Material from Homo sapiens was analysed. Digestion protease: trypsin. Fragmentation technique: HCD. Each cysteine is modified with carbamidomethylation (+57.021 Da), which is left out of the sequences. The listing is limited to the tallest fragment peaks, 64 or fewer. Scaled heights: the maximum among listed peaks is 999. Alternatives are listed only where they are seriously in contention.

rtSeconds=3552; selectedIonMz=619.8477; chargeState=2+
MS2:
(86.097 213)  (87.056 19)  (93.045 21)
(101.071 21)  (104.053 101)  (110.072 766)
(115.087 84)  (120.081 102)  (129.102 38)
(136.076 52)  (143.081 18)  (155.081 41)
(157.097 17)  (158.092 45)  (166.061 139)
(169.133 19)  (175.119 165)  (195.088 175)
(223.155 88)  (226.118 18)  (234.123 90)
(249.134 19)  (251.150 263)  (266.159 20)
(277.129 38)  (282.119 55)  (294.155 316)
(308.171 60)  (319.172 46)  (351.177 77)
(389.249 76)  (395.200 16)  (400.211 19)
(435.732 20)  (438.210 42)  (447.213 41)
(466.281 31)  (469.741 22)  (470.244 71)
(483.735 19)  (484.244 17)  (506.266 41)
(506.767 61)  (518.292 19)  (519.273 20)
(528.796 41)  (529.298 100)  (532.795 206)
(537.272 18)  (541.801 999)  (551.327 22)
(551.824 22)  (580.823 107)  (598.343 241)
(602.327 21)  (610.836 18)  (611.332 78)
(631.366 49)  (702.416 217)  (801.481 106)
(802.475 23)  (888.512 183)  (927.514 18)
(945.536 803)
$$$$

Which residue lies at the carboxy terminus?
R = arginine.

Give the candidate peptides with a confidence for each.
(carb)-IHGSVALETLR [99%]

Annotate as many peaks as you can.
86.097 imm L/I, 110.072 imm H, 129.102 a1, 157.097 b1, 158.092 y1-NH3, 175.119 y1, 195.088 int. HG, 266.159 a2, 282.119 int. HGS, 294.155 b2, 351.177 b3, 389.249 y3, 438.210 b4, 518.292 y4, 532.795 b10(2+), 537.272 b5, 541.801 y10(2+), 610.836 parent-H2O(2+), 611.332 parent-NH3(2+), 702.416 y6, 801.481 y7, 888.512 y8, 945.536 y9

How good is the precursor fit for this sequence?
Calculated m/z 619.8462 implies an error of +2.4 ppm.